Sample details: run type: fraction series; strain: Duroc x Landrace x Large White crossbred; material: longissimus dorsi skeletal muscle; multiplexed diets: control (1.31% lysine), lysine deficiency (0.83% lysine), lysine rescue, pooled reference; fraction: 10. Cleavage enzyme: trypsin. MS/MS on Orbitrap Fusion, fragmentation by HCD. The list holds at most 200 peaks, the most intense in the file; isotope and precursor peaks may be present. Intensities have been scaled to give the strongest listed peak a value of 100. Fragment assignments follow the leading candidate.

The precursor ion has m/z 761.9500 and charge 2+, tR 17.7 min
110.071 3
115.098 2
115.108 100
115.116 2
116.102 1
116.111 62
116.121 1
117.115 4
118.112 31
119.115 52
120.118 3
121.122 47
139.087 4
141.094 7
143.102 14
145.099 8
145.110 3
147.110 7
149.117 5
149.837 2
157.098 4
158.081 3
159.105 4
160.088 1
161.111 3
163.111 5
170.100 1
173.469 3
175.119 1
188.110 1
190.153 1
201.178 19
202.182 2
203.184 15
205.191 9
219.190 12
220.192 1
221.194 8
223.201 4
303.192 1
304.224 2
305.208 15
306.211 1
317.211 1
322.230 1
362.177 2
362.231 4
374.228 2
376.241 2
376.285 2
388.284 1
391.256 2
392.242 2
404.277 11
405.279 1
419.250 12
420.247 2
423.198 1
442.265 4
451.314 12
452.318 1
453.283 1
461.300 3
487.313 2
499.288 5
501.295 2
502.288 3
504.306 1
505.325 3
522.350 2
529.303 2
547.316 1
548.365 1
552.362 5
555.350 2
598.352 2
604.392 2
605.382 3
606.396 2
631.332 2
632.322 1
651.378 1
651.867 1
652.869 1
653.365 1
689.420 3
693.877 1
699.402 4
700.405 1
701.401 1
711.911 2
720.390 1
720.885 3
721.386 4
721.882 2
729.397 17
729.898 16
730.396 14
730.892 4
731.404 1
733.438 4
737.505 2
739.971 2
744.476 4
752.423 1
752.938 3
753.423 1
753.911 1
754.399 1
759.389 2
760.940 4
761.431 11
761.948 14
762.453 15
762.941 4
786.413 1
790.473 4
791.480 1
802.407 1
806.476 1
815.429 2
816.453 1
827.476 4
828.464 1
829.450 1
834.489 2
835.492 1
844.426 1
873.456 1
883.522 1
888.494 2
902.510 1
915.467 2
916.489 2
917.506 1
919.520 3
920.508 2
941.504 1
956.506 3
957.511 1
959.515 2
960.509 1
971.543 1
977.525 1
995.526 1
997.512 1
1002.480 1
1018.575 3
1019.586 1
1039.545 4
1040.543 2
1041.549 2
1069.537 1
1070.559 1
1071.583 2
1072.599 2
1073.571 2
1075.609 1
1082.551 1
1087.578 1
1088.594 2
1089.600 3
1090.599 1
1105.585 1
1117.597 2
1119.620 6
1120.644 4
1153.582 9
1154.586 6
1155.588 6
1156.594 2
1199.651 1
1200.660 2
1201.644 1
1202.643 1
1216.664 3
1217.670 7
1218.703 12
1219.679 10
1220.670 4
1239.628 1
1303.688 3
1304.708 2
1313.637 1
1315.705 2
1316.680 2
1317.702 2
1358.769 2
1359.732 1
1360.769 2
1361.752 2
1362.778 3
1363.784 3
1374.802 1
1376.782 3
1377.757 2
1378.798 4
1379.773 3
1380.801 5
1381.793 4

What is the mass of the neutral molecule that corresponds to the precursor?
A neutral mass of 1521.885 Da follows from (m/z − 1.00728) × 2.

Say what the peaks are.
H immonium 110.07
reporter 115.11
reporter 115.12
reporter 116.10
reporter 116.11
reporter 116.12
reporter 117.12
reporter 118.11
reporter 119.12
reporter 120.12
reporter 121.12
a1 376.29
b1 404.28
b1 isotope 405.28
y1 451.31
y1 isotope 452.32
b2-H2O 487.31
b2 505.33
y2 552.36
b3 604.39
y3 689.42
b4 733.44
precursor-H2O++ 752.94
precursor-NH3++ 753.42
precursor++ 761.95
precursor++ isotope 762.45
y4 790.47
y4 isotope 791.48
b5 834.49
b5 isotope 835.49
y5 919.52
b6 971.54
y6 1018.58
y6 isotope 1019.59
b7 1072.60
y7 1119.62

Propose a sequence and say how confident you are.
[iTRAQ8plex]-VTVETHTK[iTRAQ8plex] 99%

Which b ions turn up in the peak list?
b1, b2, b3, b4, b5, b6 and b7.

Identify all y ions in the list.
y1, y2, y3, y4, y5, y6 and y7.